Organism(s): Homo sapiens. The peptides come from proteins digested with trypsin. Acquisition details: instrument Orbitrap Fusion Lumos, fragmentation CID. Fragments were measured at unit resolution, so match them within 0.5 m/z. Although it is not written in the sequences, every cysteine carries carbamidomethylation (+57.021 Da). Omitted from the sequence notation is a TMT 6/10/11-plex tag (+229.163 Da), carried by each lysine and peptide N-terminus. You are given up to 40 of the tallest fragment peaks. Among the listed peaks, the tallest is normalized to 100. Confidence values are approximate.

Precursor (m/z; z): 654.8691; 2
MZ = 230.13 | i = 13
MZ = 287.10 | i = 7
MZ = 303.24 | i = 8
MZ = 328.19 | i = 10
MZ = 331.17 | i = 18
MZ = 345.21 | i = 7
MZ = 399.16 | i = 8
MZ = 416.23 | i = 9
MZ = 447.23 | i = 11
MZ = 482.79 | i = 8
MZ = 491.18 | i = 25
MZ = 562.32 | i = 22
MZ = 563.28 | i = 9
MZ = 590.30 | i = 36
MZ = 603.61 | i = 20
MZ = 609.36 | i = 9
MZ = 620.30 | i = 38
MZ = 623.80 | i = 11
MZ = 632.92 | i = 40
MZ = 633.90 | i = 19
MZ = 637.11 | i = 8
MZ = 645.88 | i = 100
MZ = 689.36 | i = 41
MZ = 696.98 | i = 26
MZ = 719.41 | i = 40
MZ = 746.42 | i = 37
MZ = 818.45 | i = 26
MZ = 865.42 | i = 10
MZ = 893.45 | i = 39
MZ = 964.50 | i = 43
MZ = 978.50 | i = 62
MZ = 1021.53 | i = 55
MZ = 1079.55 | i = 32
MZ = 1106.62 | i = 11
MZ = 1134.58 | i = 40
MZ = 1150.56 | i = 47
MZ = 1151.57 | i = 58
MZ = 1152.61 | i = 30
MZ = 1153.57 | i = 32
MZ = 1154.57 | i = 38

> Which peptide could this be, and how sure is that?
TCVVGFAGLR
Match confidence: confident, 99%

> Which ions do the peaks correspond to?
303.24 a1+; 328.19 y3-NH3+; 331.17 b1+; 345.21 y3+; 399.16 y4-NH3+; 416.23 y4+; 491.18 b2+; 562.32 a3+; 563.28 y5+; 590.30 b3+; 620.30 y6+; 645.88 precursor-H2O++; 689.36 b4+; 719.41 y7+; 746.42 b5+; 818.45 y8+; 865.42 a6+; 893.45 b6+; 964.50 b7+; 978.50 y9+; 1021.53 b8+; 1106.62 a9+; 1134.58 b9+

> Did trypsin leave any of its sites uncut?
No, none.

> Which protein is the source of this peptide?
Telomere length regulation protein TEL2 homolog (TELO2, Q9Y4R8), residues 567 to 576.